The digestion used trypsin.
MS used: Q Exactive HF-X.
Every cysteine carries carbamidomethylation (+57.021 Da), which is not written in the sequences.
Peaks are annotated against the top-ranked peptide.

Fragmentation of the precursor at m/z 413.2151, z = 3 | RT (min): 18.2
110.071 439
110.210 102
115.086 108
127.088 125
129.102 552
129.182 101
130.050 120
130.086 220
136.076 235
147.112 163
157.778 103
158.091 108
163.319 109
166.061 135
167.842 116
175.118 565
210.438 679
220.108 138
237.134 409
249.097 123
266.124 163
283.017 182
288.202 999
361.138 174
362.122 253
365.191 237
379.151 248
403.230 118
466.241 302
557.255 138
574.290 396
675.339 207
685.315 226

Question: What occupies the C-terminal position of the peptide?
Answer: That is arginine (R).

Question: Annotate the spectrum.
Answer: 175.118: y1 +R; 288.202: y2 +L; 403.230: y3 +D; 574.290: y5 +GN; 675.339: y6 +T; 237.134: b2 +VH; 365.191: b3 +Q; 466.241: b4 +T; 158.091: y1-NH3; 266.124: int. HQ; 110.071: immonium H

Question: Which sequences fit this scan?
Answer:
  VHQTPTGNDLR (99%)

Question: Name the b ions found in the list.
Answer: b2, b3 and b4.

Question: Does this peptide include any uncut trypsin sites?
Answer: No missed cleavages.

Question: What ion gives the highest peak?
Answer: The peak at m/z 288.202 is assigned to y2, which represents the last 2 residues (LR), charge 1+.